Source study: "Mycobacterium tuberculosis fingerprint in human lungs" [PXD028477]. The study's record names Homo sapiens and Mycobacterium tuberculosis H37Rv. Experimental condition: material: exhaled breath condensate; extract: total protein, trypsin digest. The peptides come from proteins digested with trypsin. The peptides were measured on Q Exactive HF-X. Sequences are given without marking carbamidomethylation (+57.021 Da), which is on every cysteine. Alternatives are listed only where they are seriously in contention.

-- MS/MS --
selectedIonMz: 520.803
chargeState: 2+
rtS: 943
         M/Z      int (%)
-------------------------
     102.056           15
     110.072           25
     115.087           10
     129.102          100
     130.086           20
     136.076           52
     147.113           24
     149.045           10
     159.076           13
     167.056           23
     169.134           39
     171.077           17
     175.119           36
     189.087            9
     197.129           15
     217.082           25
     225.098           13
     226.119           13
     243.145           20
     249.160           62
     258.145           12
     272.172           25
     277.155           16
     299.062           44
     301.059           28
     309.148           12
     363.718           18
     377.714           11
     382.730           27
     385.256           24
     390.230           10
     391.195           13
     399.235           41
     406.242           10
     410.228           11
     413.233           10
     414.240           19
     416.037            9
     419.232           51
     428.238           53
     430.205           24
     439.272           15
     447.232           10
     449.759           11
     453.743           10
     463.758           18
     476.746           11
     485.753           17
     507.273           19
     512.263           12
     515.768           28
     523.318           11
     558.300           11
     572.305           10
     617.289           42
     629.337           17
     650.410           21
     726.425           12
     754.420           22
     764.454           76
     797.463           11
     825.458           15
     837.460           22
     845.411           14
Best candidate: YINKHLPR [high]
Mods: none
Theoretical neutral mass: 1039.5927 Da
Specificity: one end was not made by the enzyme
Fragment ions: immonium H (110.072); immonium Y (136.076); y1 (175.119); a2 (249.160); y2 (272.172); b2 (277.155); y6++ (382.730); y3 (385.256); b3 (391.195); y7++ (439.272); y5 (650.410); y6 (764.454)